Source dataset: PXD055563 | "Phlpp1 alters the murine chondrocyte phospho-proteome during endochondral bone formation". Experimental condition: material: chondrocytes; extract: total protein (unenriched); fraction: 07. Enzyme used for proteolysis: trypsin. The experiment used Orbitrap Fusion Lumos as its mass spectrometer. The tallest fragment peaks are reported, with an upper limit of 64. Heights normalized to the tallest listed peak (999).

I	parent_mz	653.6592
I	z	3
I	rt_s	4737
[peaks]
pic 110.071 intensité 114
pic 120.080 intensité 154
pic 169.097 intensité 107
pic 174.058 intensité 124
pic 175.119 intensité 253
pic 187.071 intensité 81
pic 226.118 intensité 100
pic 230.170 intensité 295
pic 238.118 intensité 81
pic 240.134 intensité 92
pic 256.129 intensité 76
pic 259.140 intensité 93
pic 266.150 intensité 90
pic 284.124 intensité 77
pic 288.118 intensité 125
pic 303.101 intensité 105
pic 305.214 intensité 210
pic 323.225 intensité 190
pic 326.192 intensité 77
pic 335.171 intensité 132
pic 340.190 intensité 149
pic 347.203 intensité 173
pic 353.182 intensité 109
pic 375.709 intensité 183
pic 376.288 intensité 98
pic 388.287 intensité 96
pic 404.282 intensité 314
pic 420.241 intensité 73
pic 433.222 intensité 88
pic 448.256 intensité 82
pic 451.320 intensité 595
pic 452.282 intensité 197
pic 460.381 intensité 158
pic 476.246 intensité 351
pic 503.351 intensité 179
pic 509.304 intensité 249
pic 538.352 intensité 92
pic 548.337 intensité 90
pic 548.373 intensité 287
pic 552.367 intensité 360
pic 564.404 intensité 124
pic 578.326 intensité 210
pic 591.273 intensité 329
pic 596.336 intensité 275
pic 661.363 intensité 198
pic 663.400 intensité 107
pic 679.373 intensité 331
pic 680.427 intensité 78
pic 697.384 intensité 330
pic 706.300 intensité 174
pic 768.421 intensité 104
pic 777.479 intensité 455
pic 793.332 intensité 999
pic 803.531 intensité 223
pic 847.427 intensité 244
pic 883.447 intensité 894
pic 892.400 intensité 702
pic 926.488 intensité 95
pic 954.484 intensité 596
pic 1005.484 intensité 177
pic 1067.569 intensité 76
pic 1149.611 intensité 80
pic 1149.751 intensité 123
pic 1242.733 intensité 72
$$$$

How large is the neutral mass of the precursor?
A neutral mass of 1957.956 Da follows from (m/z − 1.00728) × 3.

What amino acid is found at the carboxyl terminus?
It is arginine (R).

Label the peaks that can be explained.
175.119: y1 +R; 347.203: y3 +AT; 476.246: y4 +E; 591.273: y5 +D; 706.300: y6 +D; 793.332: y7 +S; 892.400: y8 +V; 1005.484: y9 +L; 452.282: b1 +(+304.21)-F; 509.304: b2 +G; 596.336: b3 +S; 697.384: b4 +T; 768.421: b5 +A; 883.447: b6 +D; 954.484: b7 +A; 1067.569: b8 +L; 259.140: y2-NH3; 578.326: b3-H2O; 679.373: b4-H2O; 926.488: a7; 187.071: internal AD; 288.118: internal TAD; 120.080: imm. F; 305.214: tag ion

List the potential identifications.
(+304.21)-FGSTADALVSDDEATR
Certainty: confident
Alternatives: none found

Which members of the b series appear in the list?
b1, b2, b3, b4, b5, b6, b7 and b8.

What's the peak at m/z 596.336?
The peak at m/z 596.336 is b3: the first 3 residues (FGS), charge 1+.

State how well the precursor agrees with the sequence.
From the calculated m/z, 653.6591, an error of +0.2 ppm follows.